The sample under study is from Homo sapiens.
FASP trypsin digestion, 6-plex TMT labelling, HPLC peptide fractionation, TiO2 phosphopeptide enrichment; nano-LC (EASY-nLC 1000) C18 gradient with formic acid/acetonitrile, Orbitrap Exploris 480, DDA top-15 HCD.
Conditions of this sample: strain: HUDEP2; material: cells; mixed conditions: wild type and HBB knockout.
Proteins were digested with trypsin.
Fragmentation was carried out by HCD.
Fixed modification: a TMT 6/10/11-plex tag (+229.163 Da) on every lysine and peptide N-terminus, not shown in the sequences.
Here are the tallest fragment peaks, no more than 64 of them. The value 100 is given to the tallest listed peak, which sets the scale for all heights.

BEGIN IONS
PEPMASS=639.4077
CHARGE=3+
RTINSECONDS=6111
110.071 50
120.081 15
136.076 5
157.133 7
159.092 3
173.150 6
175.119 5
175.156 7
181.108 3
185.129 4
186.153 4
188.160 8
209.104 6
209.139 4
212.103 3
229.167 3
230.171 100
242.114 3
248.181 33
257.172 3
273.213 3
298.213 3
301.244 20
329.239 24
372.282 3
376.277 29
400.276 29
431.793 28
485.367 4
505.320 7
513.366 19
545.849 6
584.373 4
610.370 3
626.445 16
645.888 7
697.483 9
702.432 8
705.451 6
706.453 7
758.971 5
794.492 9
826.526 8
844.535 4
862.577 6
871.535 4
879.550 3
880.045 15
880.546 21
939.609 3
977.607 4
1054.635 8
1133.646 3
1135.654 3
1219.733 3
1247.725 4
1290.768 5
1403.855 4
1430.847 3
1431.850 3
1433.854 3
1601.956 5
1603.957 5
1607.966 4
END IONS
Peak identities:
- y1+, 376.277
- y2+, 505.320
- y3+, 862.577
- y3++, 431.793
- y4+, 977.607
- y5++, 545.849
- y6+, 1219.733
- y6++, 610.370
- y7+, 1290.768
- y7++, 645.888
- y8+, 1403.855
- y8++, 702.432
- y9++, 758.971
- y10++, 794.492
- b1+, 329.239
- b2+, 400.276
- b3+, 513.366
- b4+, 626.445
- b5+, 697.483
- b6+, 826.526
- b7+, 939.609
- b8+, 1054.635
- b9++, 706.453
- a1+, 301.244
- a2+, 372.282
- a3+, 485.367
- int AI-CO, 157.133
- int AI, 185.129
- int AIL, 298.213
- cleaved tag, 230.171
Likeliest peptide: VAILAELDKEK (99%)
PTMs: only the fixed ones
Calculated mass: 1915.1962 Da
Precursor mass error: +2.6 ppm
Bonds covered: 10 of 10
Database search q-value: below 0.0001
Organism: Homo sapiens